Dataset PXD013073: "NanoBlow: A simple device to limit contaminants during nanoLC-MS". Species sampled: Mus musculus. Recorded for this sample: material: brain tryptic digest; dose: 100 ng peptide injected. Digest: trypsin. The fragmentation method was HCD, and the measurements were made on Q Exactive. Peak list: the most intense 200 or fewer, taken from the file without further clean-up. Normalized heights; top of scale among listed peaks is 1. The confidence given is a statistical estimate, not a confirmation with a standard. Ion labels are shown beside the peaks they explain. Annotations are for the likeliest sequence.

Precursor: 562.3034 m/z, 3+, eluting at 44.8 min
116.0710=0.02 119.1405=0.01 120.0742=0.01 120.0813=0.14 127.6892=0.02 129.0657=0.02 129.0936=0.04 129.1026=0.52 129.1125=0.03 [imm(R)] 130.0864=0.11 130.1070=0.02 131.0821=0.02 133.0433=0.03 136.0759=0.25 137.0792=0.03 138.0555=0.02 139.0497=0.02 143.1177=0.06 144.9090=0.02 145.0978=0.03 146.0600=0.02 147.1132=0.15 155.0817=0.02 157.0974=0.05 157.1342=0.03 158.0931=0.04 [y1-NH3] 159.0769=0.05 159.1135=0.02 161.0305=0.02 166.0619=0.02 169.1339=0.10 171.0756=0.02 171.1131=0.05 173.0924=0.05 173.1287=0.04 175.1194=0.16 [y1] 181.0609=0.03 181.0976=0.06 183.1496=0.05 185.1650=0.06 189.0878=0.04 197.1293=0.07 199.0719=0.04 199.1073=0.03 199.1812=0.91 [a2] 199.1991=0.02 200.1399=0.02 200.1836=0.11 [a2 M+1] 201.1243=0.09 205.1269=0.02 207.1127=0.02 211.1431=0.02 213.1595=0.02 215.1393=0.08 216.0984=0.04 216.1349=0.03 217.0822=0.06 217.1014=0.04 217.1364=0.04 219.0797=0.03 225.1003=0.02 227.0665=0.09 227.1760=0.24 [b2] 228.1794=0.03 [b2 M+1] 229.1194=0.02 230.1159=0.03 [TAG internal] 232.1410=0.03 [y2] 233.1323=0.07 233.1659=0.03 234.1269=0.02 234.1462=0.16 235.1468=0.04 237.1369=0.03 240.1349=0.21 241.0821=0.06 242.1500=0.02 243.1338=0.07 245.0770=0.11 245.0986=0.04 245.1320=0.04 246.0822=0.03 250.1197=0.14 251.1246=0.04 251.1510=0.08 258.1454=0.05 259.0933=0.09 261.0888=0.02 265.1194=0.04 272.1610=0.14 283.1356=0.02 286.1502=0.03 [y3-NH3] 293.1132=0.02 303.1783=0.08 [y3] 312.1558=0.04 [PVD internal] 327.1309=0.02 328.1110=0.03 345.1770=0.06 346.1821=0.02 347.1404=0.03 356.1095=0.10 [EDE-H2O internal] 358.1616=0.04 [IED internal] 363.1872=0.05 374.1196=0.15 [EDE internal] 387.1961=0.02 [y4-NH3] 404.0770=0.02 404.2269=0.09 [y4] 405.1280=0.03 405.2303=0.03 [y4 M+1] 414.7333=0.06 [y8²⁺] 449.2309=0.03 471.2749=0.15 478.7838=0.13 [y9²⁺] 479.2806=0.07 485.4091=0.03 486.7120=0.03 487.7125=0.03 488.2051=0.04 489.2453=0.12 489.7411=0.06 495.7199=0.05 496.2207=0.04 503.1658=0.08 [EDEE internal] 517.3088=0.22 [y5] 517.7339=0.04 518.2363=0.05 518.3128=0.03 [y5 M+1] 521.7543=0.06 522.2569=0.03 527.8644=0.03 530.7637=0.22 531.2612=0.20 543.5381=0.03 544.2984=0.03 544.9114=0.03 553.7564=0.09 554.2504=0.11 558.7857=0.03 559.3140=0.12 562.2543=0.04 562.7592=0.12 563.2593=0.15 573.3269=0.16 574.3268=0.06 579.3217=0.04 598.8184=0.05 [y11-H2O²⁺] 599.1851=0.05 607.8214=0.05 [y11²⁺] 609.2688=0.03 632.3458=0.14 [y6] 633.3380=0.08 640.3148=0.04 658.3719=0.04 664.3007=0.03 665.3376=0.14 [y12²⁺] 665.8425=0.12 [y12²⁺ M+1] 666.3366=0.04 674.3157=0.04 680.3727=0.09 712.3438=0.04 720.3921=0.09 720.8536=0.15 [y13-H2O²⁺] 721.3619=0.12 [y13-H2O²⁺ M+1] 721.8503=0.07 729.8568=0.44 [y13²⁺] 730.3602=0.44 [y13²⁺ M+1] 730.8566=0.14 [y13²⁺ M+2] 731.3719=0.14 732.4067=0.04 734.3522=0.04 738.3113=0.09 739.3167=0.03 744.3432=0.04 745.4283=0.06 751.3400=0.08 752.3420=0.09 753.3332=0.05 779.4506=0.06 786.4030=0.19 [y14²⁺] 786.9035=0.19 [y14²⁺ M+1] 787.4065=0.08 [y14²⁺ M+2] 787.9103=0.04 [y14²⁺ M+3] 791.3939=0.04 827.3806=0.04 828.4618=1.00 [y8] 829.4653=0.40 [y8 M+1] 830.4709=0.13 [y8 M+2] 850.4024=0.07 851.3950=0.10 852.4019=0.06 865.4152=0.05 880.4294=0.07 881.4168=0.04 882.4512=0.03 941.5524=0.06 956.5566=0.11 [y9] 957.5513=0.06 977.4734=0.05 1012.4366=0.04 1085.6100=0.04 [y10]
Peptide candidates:
1. IIEDEEKPVDLTAGR - 99%
Mods: none; Precursor error: +12.1 ppm; Organism: Mus musculus; Neutral mass: 1683.888 Da; Residues whose order the peaks leave open: P8-V9